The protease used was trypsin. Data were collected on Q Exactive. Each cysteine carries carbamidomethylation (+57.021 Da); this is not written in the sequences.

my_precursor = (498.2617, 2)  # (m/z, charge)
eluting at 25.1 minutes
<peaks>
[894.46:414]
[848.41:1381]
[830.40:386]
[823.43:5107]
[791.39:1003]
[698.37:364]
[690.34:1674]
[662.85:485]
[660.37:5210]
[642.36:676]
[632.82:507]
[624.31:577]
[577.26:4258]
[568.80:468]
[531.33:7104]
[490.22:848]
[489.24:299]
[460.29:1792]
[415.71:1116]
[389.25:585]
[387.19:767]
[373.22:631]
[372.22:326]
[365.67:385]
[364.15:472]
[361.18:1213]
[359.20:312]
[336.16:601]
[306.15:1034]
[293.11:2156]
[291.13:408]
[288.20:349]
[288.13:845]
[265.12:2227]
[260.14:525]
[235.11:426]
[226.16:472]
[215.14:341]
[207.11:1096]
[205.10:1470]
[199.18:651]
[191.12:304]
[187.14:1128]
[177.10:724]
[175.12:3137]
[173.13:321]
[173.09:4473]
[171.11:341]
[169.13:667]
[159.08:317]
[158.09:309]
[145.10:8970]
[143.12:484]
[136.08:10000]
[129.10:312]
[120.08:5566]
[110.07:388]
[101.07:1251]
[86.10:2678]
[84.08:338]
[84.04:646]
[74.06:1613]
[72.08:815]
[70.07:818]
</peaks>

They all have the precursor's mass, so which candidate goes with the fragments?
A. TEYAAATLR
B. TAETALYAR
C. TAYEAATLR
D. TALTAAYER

Result: C, TAYEAATLR. b and y ions matched to peaks: 6 for A, 4 for B, 10 for C and 4 for D.

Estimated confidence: very high, 99%
Marked peaks:
ion	m/z
a1+	74.06
imm(E-H2O)	84.04
imm(L/I)	86.10
imm(Y)	136.08
a2+	145.10
y1-NH3+	158.09
b2+	173.09
y1+	175.12
internal TL-CO	187.14
internal AY-CO	207.11
internal TL	215.14
internal AY	235.11
internal YE-CO	265.12
y2+	288.20
internal YE	293.11
b3+	336.16
internal AYE	364.15
y3-NH3+	372.22
y3+	389.25
y4+	460.29
y5+	531.33
y6-H2O+	642.36
y6+	660.37
y7+	823.43
y8+	894.46
Probable co-eluting peptide: FGTLSEGER [z=2] - b2+ 205.10, b3+ 306.15, y3+ 361.18, y4+ 490.22, y5+ 577.26, y6+ 690.34, y7+ 791.39, y8+ 848.41